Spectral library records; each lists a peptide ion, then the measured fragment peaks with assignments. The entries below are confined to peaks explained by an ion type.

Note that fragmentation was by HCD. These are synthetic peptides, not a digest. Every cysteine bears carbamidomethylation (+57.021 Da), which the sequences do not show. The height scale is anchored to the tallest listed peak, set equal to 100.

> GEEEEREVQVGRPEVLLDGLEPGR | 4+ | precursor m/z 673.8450
(155.081, 7%) [int(PG)]
(159.075, 19%) [a2]
(175.119, 20%) [y1]
(187.071, 14%) [b2]
(201.123, 12%) [int(EV-CO)]
(215.138, 12%) [int(LE-CO)]
(227.102, 7%) [int(PE)]
(229.117, 8%) [int(EV)]
(243.133, 9%) [int(LE)]
(312.166, 15%) [y3-NH3]
(329.193, 100%) [y3]
(440.225, 12%) [y4-H2O]
(458.236, 45%) [y4]
(571.318, 9%) [y5]
(628.341, 54%) [y6]
(725.358, 7%) [y7-H2O]
(743.366, 58%) [y7]
(793.086, 9%) [y21(3+)]
(793.424, 15%) [y21(3+) 13C]
(812.881, 50%) [b14(2+)]
(836.101, 9%) [y22(3+)]
(856.449, 9%) [y8]
(862.416, 54%) [b15(2+)]
(918.956, 64%) [b16(2+)]
(975.495, 14%) [b17(2+)]
(1033.010, 19%) [b18(2+)]
(1061.524, 41%) [b19(2+)]
Chance of being right: 99%